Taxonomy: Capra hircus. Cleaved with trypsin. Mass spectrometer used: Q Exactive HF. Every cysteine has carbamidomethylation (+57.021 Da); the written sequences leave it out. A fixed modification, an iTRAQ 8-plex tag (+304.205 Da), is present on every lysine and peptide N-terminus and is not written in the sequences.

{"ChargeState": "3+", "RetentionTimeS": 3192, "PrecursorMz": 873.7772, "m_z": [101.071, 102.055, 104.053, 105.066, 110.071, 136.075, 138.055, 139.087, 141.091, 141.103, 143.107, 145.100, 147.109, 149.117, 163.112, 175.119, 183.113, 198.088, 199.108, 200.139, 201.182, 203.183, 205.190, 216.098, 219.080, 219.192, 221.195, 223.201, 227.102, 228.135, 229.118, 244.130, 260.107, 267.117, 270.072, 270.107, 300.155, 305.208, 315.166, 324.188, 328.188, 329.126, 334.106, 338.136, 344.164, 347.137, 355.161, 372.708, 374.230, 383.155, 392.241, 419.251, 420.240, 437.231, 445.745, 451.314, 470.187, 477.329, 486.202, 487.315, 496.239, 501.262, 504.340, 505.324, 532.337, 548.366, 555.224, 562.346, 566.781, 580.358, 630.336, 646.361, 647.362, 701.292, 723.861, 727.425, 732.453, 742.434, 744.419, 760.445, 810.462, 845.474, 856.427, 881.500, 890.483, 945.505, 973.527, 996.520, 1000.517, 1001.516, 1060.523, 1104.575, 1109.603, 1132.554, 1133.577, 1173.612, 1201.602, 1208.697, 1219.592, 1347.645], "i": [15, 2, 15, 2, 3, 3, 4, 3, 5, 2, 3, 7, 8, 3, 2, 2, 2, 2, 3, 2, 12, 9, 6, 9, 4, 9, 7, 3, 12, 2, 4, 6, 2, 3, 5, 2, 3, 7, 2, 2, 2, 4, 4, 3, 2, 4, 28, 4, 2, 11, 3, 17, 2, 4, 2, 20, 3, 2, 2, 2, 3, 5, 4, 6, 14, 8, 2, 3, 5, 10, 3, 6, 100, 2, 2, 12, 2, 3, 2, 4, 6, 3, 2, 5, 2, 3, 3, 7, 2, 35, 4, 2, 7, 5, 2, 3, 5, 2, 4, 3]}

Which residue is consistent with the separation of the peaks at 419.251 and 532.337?
The gap comes to 113.086. The residue that fits is leucine or isoleucine (L/I), residue mass 113.084.

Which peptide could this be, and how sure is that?
NLDPEQMSQVLDAM[Oxidation]FEK 99%

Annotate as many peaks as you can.
101.071  imm(Q)
102.055  imm(E)
104.053  imm(M)
198.088  SQ-H2O internal
199.108  PE-CO internal
200.139  QV-CO internal
216.098  SQ internal
219.080  MS internal
227.102  PE internal
228.135  QV internal
229.118  LD internal
260.107  QM internal
300.155  LDA internal
305.208  whole tag
315.166  SQV internal
328.188  VLD internal
329.126  QMS-H2O internal
334.106  DAM[Oxidation] internal
347.137  QMS internal
355.161  PEQ internal
419.251  b1
451.314  y1
470.187  DPEQ internal
486.202  PEQM internal
504.340  a2
532.337  b2
562.346  y2-H2O
580.358  y2
630.336  b3-NH3
647.362  b3
701.292  PEQMSQ internal
727.425  y3
744.419  b4
810.462  y4-CH4SO
856.427  b5-NH3
881.500  y5-CH4SO
945.505  y5
973.527  a6
996.520  y6-CH4SO
1001.516  b6
1060.523  y6
1109.603  y7-CH4SO
1132.554  b7
1173.612  y7
1219.592  b8
1347.645  b9

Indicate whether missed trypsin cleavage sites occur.
No missed sites.

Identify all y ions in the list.
y1, y2, y3, y5, y6 and y7.

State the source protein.
Cyclic nucleotide-binding domain-containing protein (A0A8C2QUH0), residues 156 to 172 (not unique: other genes encoding it, 1).